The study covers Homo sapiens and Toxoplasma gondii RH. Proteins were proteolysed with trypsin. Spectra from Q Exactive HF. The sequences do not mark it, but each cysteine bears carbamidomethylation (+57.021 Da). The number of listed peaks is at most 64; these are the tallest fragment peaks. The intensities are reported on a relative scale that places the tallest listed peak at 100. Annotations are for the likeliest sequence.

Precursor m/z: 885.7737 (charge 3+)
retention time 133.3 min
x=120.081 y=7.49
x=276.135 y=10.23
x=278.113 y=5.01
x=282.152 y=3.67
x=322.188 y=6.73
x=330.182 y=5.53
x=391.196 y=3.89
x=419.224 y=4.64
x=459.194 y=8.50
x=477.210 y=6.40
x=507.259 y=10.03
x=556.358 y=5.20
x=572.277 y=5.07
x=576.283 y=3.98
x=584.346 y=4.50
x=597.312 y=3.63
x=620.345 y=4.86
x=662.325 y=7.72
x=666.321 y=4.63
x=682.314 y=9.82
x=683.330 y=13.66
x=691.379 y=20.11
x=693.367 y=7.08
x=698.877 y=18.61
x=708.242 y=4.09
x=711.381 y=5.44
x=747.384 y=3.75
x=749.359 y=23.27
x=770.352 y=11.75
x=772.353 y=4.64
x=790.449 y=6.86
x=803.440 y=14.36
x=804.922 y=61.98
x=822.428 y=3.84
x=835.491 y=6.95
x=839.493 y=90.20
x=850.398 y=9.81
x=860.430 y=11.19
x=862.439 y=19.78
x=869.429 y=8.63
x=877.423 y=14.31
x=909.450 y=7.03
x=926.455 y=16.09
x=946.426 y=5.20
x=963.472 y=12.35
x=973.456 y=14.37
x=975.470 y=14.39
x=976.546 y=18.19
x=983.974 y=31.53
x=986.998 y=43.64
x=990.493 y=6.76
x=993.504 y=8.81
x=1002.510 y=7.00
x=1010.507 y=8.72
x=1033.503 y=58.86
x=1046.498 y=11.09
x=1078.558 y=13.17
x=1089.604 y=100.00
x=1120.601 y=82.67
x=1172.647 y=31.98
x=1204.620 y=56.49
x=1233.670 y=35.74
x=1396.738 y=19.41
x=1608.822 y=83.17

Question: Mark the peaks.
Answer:
mz,ion
556.358,y5
839.493,y7
976.546,y8
1120.601,y10
1233.670,y11
1396.738,y12
698.877,y12²⁺
1608.822,y14
804.922,y14²⁺
869.429,y15²⁺
926.455,y16²⁺
983.974,y17²⁺
1033.503,y18²⁺
276.135,b2
477.210,b4
747.384,y13-H2O²⁺
860.430,y15-H2O²⁺
975.470,y17-NH3²⁺
459.194,b4-H2O
572.277,b5-H2O
120.081,imm. F

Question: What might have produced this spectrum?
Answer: FQNSIVDNEPDYLGSHPWGVRPK
Estimated probability: 99%

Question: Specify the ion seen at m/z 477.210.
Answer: The peak at m/z 477.210 is the ion b4, which here means the first 4 residues (FQNS), charge 1+.

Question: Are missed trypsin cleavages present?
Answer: Missed cleavages: none.

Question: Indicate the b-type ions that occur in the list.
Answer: b2 and b4.